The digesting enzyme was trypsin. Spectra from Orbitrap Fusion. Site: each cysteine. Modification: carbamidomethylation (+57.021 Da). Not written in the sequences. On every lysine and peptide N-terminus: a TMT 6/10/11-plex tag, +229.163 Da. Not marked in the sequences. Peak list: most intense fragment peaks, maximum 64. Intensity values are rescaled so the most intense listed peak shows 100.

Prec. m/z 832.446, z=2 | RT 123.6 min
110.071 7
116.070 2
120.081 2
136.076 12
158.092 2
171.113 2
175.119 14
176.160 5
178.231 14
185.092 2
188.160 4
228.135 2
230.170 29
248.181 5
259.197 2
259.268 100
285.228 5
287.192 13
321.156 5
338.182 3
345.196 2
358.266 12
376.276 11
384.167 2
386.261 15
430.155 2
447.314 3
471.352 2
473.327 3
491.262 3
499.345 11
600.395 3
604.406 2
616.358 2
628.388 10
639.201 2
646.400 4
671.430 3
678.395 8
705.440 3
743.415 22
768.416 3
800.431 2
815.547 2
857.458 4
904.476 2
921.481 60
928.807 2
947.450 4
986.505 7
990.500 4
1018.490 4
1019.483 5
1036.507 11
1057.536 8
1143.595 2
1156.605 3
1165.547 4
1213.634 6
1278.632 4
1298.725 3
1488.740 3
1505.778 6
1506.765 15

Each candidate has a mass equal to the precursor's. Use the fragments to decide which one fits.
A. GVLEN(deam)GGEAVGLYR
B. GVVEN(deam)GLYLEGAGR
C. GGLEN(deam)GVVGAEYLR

(A)
Tally of matched b and y ions: 18 for A, 4 for B and 4 for C.

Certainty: 99%
Peak identities: 175.12 -> y_1 | 338.18 -> y_2 | 678.40 -> y_6 | 921.48 -> y_9 | 1036.51 -> y_10 | 1165.55 -> y_11 | 1278.63 -> y_12 | 287.19 -> b_1 | 386.26 -> b_2 | 499.35 -> b_3 | 628.39 -> b_4 | 743.42 -> b_5 | 800.43 -> b_6 | 857.46 -> b_7 | 986.51 -> b_8 | 1057.54 -> b_9 | 1156.61 -> b_10 | 1213.63 -> b_11 | 158.09 -> y_1-NH3 | 321.16 -> y_2-NH3 | 491.26 -> y_4-NH3 | 1018.49 -> y_10-H2O | 1019.48 -> y_10-NH3 | 259.20 -> a_1 | 358.27 -> a_2 | 471.35 -> a_3 | 600.40 -> a_4 | 171.11 -> int(AV) | 228.14 -> int(AVG) | 136.08 -> imm(Y) | 230.17 -> intact tag